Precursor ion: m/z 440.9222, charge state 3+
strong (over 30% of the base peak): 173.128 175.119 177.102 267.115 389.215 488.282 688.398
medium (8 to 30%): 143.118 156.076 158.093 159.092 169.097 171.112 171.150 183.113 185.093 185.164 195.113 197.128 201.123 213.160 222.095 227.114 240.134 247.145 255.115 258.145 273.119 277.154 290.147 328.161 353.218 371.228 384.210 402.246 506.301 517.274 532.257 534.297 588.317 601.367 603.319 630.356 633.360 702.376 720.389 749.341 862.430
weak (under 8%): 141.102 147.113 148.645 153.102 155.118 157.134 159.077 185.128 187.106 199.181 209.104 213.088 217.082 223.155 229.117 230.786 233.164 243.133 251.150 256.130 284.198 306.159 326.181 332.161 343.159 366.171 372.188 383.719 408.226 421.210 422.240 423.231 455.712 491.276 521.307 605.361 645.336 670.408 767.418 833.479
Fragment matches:
158.093: y1-NH3
169.097: internal VS-H2O
173.128: internal SL-CO
175.119: y1
183.113: internal SL-H2O
185.164: internal LV-CO
187.106: internal VS
195.113: y3++
201.123: internal SL
213.160: internal LV
240.134: b2-H2O
243.133: internal EL
258.145: b2
273.119: y2-NH3
277.154: internal LY
290.147: y2
353.218: b3-H2O
371.228: b3
372.188: y3-NH3
389.215: y3
488.282: y4
506.301: a4
517.274: b4-NH3
534.297: b4
588.317: y10-NH3++
601.367: y5
633.360: b5
688.398: y6
702.376: b6-H2O
720.389: b6
833.479: b7
Leading candidate: KELYVSLVVDR (confident, 99%)
Modified residues: none | Chemical formula: C60H101N15O18 | Monoisotopic mass: 1319.7449 Da | Mass error: -0.1 ppm | Matched intensity: 56% | Cleavages seen: 9 of 10 | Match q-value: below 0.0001

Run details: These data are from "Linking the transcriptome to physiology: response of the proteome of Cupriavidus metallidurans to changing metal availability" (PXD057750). The sample is from Cupriavidus metallidurans CH34. Sample details: medium: Tris-buffered mineral salt medium with sodium gluconate. Proteins were subjected to digestion with trypsin. Fragmentation: HCD; instrument: Orbitrap Exploris 480.